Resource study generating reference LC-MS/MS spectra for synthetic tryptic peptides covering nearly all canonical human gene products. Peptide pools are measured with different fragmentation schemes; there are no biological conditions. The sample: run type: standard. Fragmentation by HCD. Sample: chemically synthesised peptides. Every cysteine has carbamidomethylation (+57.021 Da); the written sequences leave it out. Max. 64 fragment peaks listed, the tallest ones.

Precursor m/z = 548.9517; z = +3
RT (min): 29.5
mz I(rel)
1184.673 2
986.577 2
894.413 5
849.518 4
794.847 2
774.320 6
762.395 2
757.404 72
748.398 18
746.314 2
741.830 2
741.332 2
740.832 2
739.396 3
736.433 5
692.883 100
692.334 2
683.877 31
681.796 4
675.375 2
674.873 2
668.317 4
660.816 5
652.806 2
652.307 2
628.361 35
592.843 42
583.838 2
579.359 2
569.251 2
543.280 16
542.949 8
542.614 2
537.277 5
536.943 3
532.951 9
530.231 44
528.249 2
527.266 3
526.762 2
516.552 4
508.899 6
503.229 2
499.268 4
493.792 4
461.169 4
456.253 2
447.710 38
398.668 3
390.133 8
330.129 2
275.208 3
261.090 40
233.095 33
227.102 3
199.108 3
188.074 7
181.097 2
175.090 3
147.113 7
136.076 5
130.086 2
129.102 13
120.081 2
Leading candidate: MEEAPTHLNSFLKK
Certainty: secure
Close rivals: none close
Molecular formula: C73H117N19O22S | Mass error: -0.5 ppm | Explained intensity: 70% | Measured neutral mass: 1643.833 Da
Fragment assignments:
- immonium F, 120.081
- y(1)-H2O, 129.102
- y(1)-NH3, 130.086
- y(1), 147.113
- internal-PT-H2O, 181.097
- internal-PT, 199.108
- a(2), 233.095
- b(2), 261.090
- y(2), 275.208
- internal-EEA, 330.129
- b(3), 390.133
- b(7)^2+, 398.668
- b(4), 461.169
- y(8)^2+, 493.792
- b(9)-H2O^2+, 503.229
- precursor-H2O^3+, 542.949
- precursor-NH3^3+, 543.280
- y(10)-H2O^2+, 583.838
- y(10)^2+, 592.843
- y(11)^2+, 628.361
- y(12)-H2O^2+, 683.877
- y(12)^2+, 692.883
- y(6), 736.433
- y(13)-H2O^2+, 748.398
- y(13)^2+, 757.404
- y(7), 849.518
- y(8), 986.577
- y(10), 1184.673